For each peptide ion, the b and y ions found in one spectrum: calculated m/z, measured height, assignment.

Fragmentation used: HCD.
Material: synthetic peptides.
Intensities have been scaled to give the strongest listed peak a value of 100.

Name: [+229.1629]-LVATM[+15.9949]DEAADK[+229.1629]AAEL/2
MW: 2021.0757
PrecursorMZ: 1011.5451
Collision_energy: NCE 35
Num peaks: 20
343.254 100 b1
442.323 76 b2
513.360 46 b3
614.407 22 b4
760.477 57 y5
810.439 4 b11^2+
845.958 3 b12^2+
875.504 12 y6
876.470 8 b6
881.477 3 b13^2+
945.998 4 b14^2+
946.541 13 y7
1005.512 3 b7
1017.578 12 y8
1076.550 1 b8
1146.620 15 y9
1261.647 6 y10
1262.614 7 b10
1408.683 1 y11
1580.768 1 y13

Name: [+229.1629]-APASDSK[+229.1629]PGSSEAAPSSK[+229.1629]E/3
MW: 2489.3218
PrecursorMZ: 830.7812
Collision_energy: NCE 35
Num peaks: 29
301.207 100 b1
388.721 5 y5^2+
398.260 4 b2
469.297 7 b3
505.318 6 y2
556.329 5 b4
558.327 52 b7^2+
592.350 10 y3
606.853 6 b8^2+
635.364 12 b9^2+
671.356 43 b5
678.880 8 b10^2+
679.382 12 y4
722.396 7 b11^2+
758.388 5 b6
776.435 97 y5
786.917 35 b12^2+
822.436 45 b13^2+
847.472 25 y6
857.954 40 b14^2+
866.978 8 y13^2+
910.494 65 y14^2+
918.509 25 y7
1011.523 8 y16^2+
1047.042 6 y17^2+
1047.552 12 y8
1095.568 82 y18^2+
1134.584 9 y9
1375.690 41 y12

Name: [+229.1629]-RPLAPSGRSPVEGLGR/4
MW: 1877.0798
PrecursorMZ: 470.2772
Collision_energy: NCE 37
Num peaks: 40
175.119 20 y1
193.639 11 b1^2+
232.140 7 y2
242.166 1 b2^2+
298.708 6 b3^2+
334.226 10 b4^2+
345.224 3 y3
355.556 36 b8^3+
364.208 6 y7^2+
382.753 2 b5^2+
384.566 7 b9^3+
386.271 5 b1
402.246 47 y4
404.555 12 y12^3+
407.725 1 y8^2+
426.269 8 b6^2+
449.940 6 b11^3+
454.779 12 b7^2+
485.775 1 y9^2+
492.954 19 b12^3+
498.279 1 y15^3+
511.961 27 b13^3+
514.286 10 y10^2+
531.289 51 y5
532.830 1 b8^2+
549.656 10 b14^3+
557.802 33 y11^2+
568.663 16 b15^3+
596.408 2 b3
606.328 100 y12^2+
630.357 15 y6
641.847 25 y13^2+
667.445 4 b4
674.407 1 b11^2+
698.389 4 y14^2+
727.410 30 y7
738.928 3 b12^2+
746.915 21 y15^2+
767.439 13 b13^2+
814.442 15 y8